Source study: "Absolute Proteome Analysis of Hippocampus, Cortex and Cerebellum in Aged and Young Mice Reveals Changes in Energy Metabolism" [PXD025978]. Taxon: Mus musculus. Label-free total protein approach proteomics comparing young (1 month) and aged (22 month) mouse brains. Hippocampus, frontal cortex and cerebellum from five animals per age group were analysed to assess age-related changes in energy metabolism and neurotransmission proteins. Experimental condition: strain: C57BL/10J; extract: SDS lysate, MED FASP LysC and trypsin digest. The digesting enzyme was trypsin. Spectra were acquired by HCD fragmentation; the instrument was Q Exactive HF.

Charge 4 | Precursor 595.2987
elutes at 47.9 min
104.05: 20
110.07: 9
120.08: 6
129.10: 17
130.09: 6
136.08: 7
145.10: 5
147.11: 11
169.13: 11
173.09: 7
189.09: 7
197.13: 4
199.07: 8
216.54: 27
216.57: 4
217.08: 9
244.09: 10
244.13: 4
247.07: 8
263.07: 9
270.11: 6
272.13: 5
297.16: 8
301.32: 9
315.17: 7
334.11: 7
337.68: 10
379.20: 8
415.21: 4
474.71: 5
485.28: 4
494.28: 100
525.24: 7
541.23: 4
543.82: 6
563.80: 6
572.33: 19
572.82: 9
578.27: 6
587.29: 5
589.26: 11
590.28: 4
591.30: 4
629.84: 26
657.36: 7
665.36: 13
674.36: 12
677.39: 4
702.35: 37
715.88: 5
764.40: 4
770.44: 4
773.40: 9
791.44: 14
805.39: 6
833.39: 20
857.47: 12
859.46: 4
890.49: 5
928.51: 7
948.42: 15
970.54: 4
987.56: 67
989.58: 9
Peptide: GSNRSSLMDTADGVPVNSRVSTK
Conf.: confident
Other candidates: none close
Calculated mass: 2377.1656 Da
Precursor mass error: +0.0 ppm
Explained intensity: 71%
Cleavages seen: 13 of 22
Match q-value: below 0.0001
Source protein: Disco-interacting protein 2 homolog B (Dip2b, Q3UH60)
Position in protein: 251-273
Taxon: Mus musculus
Neutral mass: 2377.166 Da
Order not fixed by the main ion series: G1-R4, P15-V16, S18-T22
Explained peaks: 147.11: y1; 677.39: y6; 791.44: y7; 987.56: y9; 494.28: y9 2+; 543.82: y10 2+; 572.33: y11 2+; 629.84: y12 2+; 665.36: y13 2+; 715.88: y14 2+; 773.40: y15 2+; 415.21: b4; 589.26: b6; 702.35: b7; 833.39: b8; 948.42: b9; 474.71: b9 2+; 525.24: b10 2+; 129.10: y1-H2O; 130.09: y1-NH3; 970.54: y9-NH3; 485.28: y9-H2O 2+; 764.40: y15-H2O 2+; 674.36: a7; 145.10: int TA-CO; 169.13: int VP-CO; 173.09: int TA; 189.09: int ST; 197.13: int VP; 199.07: int DT-H2O; 217.08: int DT; 244.09: int ADG; 247.07: int MD; 272.13: int DGV; 104.05: imm(M)